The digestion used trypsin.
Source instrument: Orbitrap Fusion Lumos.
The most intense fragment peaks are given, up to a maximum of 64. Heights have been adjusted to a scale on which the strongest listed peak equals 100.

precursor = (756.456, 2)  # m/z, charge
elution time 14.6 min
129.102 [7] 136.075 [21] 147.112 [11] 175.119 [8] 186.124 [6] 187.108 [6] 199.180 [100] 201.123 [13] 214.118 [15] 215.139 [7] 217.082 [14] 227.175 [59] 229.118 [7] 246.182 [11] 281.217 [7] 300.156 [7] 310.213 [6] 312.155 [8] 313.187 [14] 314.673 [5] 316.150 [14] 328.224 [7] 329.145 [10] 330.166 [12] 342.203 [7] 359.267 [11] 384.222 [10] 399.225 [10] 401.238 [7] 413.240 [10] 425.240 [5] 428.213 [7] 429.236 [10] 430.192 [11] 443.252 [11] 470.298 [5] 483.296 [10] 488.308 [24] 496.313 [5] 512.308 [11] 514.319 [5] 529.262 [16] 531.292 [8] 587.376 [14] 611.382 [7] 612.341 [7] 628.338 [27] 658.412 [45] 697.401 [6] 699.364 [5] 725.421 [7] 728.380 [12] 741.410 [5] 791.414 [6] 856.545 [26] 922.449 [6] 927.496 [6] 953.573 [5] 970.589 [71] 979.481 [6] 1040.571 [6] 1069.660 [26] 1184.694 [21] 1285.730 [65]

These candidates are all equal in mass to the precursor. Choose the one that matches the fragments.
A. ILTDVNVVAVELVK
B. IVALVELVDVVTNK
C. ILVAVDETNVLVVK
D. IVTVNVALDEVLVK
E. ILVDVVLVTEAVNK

Option A. Count of matched b and y ions: 14 for A, 1 for B, 5 for C, 4 for D and 3 for E.

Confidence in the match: 99%
Peak annotations:
147.112  y1 +K
246.182  y2 +V
359.267  y3 +L
488.308  y4 +E
587.376  y5 +V
658.412  y6 +A
856.545  y8 +VV
970.589  y9 +N
1069.660  y10 +V
1184.694  y11 +D
1285.730  y12 +T
227.175  b2 +IL
328.224  b3 +T
443.252  b4 +D
129.102  y1-H2O
470.298  y4-H2O
953.573  y9-NH3
310.213  b3-H2O
425.240  b4-H2O
199.180  a2
186.124  VN-CO internal
201.123  VE-CO internal
214.118  VN internal
215.139  LT internal
217.082  TD internal
229.118  VE internal
300.156  AVE internal
312.155  LTD-H2O internal
313.187  VNV internal
316.150  TDV internal
329.145  DVN internal
330.166  LTD internal
342.203  VEL internal
384.222  NVVA internal
399.225  VAVE internal
413.240  AVEL internal
428.213  DVNV internal
429.236  LTDV internal
430.192  TDVN internal